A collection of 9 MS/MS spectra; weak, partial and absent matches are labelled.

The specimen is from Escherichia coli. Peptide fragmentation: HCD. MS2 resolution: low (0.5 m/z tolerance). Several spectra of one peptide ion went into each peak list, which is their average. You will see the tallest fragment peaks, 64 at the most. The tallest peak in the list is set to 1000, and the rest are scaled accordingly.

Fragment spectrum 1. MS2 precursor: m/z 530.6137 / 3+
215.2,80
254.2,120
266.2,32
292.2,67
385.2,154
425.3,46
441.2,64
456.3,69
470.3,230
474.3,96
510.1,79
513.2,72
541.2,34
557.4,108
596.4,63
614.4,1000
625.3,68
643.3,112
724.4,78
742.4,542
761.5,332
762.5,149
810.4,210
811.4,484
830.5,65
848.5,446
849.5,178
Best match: GLAQGTDVSFGSFGL(+6)K
Assignment confidence: 0.90
Next best: none found
Molecular formula: C65[13C]6H110N18O23
Bonds covered: 7 of 15
Labelled peaks: 266.2: y2, 470.3: y4, 474.3: y9++, 557.4: y5, 596.4: y6-H2O, 614.4: y6, 643.3: b7, 724.4: b8-H2O, 742.4: b8, 761.5: y7, 762.5: y7 isotope, 811.4: b9-H2O, 830.5: y8-H2O, 848.5: y8, 849.5: y8 isotope

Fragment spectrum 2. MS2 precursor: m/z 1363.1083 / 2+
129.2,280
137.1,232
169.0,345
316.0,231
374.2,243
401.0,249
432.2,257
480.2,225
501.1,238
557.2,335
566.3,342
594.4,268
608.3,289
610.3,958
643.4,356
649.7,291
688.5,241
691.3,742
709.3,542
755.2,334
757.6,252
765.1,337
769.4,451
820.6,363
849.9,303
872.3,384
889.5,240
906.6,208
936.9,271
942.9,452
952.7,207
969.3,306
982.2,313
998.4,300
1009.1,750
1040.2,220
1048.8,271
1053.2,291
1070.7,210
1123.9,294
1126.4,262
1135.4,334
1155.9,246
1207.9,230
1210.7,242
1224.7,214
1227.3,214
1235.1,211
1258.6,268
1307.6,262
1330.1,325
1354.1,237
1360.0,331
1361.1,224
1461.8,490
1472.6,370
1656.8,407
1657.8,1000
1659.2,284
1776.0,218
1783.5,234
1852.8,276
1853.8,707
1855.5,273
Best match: DYDTDVYPVPVIN(deam)YEGDNFWFR
Assignment confidence: 0.90
Next best: none found
Molecular formula: C128H169N27O40
Bonds covered: 8 of 21
Labelled peaks: 610.3: b5, 691.3: b6-H2O, 709.3: b6, 769.4: y5, 872.3: b7, 969.3: b8, 1009.1: y16++, 1070.7: y8, 1354.1: prec-H2O++, 1461.8: y11, 1657.8: y13, 1853.8: y15

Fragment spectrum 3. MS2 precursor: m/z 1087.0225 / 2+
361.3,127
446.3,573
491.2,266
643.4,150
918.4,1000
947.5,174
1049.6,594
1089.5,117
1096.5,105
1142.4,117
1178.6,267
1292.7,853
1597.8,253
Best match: IEYLGGC(mmts)VNEMPYVLAVEK
Assignment confidence: 0.90
Next best: none found
Molecular formula: C97H153N21O29S3
Bonds covered: 6 of 18
Labelled peaks: 446.3: y4, 491.2: a4, 918.4: y8, 1049.6: y9, 1096.5: a10, 1178.6: y10, 1292.7: y11, 1597.8: y14

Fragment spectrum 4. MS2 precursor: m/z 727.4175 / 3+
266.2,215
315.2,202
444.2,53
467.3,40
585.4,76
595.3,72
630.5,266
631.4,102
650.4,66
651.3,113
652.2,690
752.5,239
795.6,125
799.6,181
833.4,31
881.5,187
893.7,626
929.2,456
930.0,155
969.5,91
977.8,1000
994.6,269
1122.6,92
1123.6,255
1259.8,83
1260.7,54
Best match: LIPAAVEGGLHQIETASGAVL(+6)K
Assignment confidence: 0.90
Next best: none found
Molecular formula: C91[13C]6H164N26O30
Bonds covered: 10 of 21
Labelled peaks: 266.2: y2, 630.5: y12++, 650.4: b13++, 651.3: y7, 652.2: y20+++, 752.5: y8, 799.6: y16-H2O++, 881.5: y9, 893.7: y18++, 929.2: y19++, 977.8: y20++, 994.6: y10, 1122.6: y11, 1259.8: y12, 1260.7: y12 isotope

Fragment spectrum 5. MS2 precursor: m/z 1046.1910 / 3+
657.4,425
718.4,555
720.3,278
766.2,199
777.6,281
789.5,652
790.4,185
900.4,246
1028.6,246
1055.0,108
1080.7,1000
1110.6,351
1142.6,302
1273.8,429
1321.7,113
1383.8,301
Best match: E(pyro)LN(deam)STQPFQLLETSPQFIYQAQSGLTGR
Assignment confidence: 0.60
Next best: none found
Labelled peaks: 718.4: y7, 777.6: b14-H2O++, 789.5: y8, 790.4: y8 isotope, 900.4: b8, 1028.6: b9, 1055.0: y19++, 1080.7: y10, 1110.6: b19++, 1383.8: b12

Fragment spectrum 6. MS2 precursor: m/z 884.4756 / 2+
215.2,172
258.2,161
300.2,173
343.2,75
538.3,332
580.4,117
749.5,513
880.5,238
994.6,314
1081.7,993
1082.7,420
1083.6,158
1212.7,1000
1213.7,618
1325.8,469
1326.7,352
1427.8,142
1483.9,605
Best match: GGAVGTLMSNMGLELAL(+6)K
Assignment confidence: 0.90
Next best: none found
Molecular formula: C69[13C]6H132N20O24S2
Bonds covered: 7 of 17
Labelled peaks: 538.3: b7-H2O, 749.5: y7, 880.5: y8, 994.6: y9, 1081.7: y10, 1082.7: y10 isotope, 1212.7: y11, 1213.7: y11 isotope, 1325.8: y12, 1326.7: y12 isotope, 1483.9: y14

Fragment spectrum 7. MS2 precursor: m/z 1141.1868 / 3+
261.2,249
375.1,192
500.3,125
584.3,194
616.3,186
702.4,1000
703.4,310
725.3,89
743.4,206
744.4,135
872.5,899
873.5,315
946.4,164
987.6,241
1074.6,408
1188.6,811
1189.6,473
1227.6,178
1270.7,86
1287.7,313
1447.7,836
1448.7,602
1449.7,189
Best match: NDAGGLQSPAC(cam)GVVC(cam)DPYIC(cam)VNSDGISPELTR
Assignment confidence: 0.90
Next best: none found
Molecular formula: C141H225N41O52S3
Bonds covered: 9 of 31
Labelled peaks: 500.3: y4-H2O or a6, 702.4: y6, 703.4: y6 isotope, 725.3: b8-H2O, 743.4: b8, 872.5: y8, 873.5: y8 isotope, 987.6: y9, 1074.6: y10, 1188.6: y11, 1189.6: y11 isotope, 1227.6: b13, 1270.7: y12-NH3, 1287.7: y12, 1447.7: y13, 1448.7: y13 isotope

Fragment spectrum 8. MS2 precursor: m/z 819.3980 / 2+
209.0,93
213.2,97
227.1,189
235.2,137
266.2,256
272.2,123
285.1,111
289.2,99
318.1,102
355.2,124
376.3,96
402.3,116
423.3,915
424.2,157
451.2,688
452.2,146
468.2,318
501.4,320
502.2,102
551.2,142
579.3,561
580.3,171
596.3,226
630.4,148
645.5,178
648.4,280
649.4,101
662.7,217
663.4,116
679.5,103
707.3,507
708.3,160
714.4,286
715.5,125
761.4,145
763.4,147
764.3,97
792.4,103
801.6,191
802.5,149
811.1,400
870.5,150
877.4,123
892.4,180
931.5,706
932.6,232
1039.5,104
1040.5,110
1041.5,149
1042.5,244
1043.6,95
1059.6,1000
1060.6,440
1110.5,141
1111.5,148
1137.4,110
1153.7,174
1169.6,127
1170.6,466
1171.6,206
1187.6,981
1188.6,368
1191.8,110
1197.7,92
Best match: E(pyro)MAHQQIGMEVLNR
Assignment confidence: 0.99
Next best: none found
Molecular formula: C68H112N22O21S2
Bonds covered: 8 of 13
Labelled peaks: 272.2: y2-NH3, 289.2: y2, 402.3: y3, 451.2: b4, 452.2: b4 isotope, 501.4: y4, 502.2: y4 isotope, 551.2: a5, 579.3: b5, 580.3: b5 isotope, 630.4: y5, 707.3: b6, 708.3: b6 isotope, 761.4: y6, 792.4: a7, 877.4: b8, 931.5: y8, 932.6: y8 isotope, 1041.5: y9-H2O, 1042.5: y9-NH3, 1043.6: y9-NH3 isotope, 1059.6: y9, 1060.6: y9 isotope, 1137.4: b10, 1169.6: y10-H2O, 1170.6: y10-NH3, 1171.6: y10-NH3 isotope, 1187.6: y10, 1188.6: y10 isotope

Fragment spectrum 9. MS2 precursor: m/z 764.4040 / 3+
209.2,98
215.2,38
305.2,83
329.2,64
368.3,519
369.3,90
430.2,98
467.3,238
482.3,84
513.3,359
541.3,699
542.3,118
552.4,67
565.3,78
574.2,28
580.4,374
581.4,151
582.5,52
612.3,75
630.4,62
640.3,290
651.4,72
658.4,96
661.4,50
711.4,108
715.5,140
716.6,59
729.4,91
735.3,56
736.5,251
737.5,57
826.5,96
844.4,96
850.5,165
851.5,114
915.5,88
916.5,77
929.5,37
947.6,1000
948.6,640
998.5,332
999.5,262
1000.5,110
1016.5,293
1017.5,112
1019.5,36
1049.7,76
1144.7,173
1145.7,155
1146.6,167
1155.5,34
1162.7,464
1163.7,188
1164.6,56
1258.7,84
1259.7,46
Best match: EPQGFVADATINTPNGVL(+6)VASGK
Assignment confidence: 0.90
Next best: none found
Molecular formula: C94[13C]6H161N27O34
Bonds covered: 10 of 22
Labelled peaks: 209.2: b2-H2O, 541.3: b5-H2O, 565.3: b11++, 580.4: y6, 581.4: y6 isotope, 640.3: b6-H2O, 658.4: b6, 661.4: y7-H2O, 711.4: b7-H2O, 715.5: y15-H2O++, 729.4: b7, 736.5: y8, 737.5: y8 isotope, 844.4: b8, 850.5: y9, 851.5: y9 isotope, 915.5: b9, 929.5: y10-H2O, 947.6: y10, 948.6: y10 isotope, 998.5: b10-H2O, 1016.5: b10, 1017.5: b10 isotope, 1144.7: y12-H2O, 1145.7: y12-H2O isotope, 1162.7: y12, 1163.7: y12 isotope, 1258.7: y13-NH3, 1259.7: y13-NH3 isotope